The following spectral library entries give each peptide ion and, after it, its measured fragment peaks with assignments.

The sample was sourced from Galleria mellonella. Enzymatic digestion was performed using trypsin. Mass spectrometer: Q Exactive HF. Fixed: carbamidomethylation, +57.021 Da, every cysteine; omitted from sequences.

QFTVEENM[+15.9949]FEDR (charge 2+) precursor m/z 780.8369
201.124: 282
203.118: 110
204.087: 213
214.119: 177
218.152: 128
226.120: 144
229.119: 190
230.130: 630
231.113: 611
240.097: 145
244.129: 100
248.071: 104
248.140: 538 <a2>
258.124: 319 <b2-H2O>
259.109: 320 <b2-NH3>
272.131: 114
276.134: 366 <b2>
290.147: 324 <y2>
324.156: 119
329.128: 251
338.183: 114
342.148: 108
350.172: 109
359.171: 256 <b3-H2O>
360.156: 516 <b3-NH3>
377.183: 330 <b3>
401.183: 115 <y3-H2O>
413.220: 439
414.216: 157
419.188: 122 <y3>
431.233: 151
441.209: 130
468.209: 147
496.737: 118
559.305: 130
566.258: 212 <y4>
602.767: 159
607.827: 823
634.298: 160
705.327: 232
730.829: 144
739.834: 249
740.335: 341
749.320: 191
763.340: 487 <y6-CH4SO>
771.833: 359 <prec-H2O++>
827.337: 247 <y6>
892.381: 417 <y7-CH4SO>
956.374: 388 <y7>
1003.417: 237
1004.398: 169
1021.420: 910 <y8-CH4SO>
1022.411: 587
1067.429: 169
1085.411: 611 <y8>
1117.570: 396
1118.524: 141
1120.492: 380 <y9-CH4SO>
1121.512: 228
1184.496: 367 <y9>
1214.636: 449
1221.537: 999 <y10-CH4SO>
1285.556: 435 <y10>
1286.541: 382
Probability correct: 99%

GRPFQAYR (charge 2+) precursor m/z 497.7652
201.124: 14
206.093: 33
207.113: 32 <int(AY-CO)>
214.130: 253 <b2>
215.633: 14
217.134: 126 <int(PF-CO)>
235.109: 14 <int(AY)>
239.114: 38
245.129: 64 <int(PF)>
262.154: 17
276.135: 22 <int(FQ)>
277.131: 18
279.662: 14
288.205: 27
293.660: 17 <b5++>
294.158: 33 <b3-NH3>
295.120: 14
320.665: 14 <b6-NH3++>
321.156: 94 <y2-NH3>
329.179: 20 <b6++>
338.183: 36 <y2>
373.188: 112 <int(PFQ)>
391.204: 206 <y6++>
392.197: 32 <y3-NH3>
409.219: 75 <y3>
430.257: 18 <a4>
444.225: 71 <int(PFQA)>
458.252: 45 <b4>
460.741: 55 <y7-NH3++>
468.241: 22
469.254: 31 <y7++>
469.327: 25
475.277: 27
488.762: 18 <prec-H2O++>
489.258: 34
519.269: 20 <y4-H2O>
520.256: 38 <y4-NH3>
533.284: 19
537.279: 168 <y4>
558.317: 42 <a5>
579.294: 20
586.311: 96 <b5>
589.331: 24
607.289: 20 <int(PFQAY)>
612.327: 13
629.354: 148 <a6>
640.323: 22 <b6-NH3>
657.348: 176 <b6>
662.332: 49
667.323: 14 <y5-NH3>
684.348: 187 <y5>
694.353: 84
702.417: 25
719.371: 16
737.368: 35
763.388: 15
764.377: 58 <y6-NH3>
781.401: 999 <y6>
792.417: 152 <a7>
807.438: 51
808.430: 47
820.413: 91 <b7>
837.438: 18
838.426: 66
Probability correct: 99%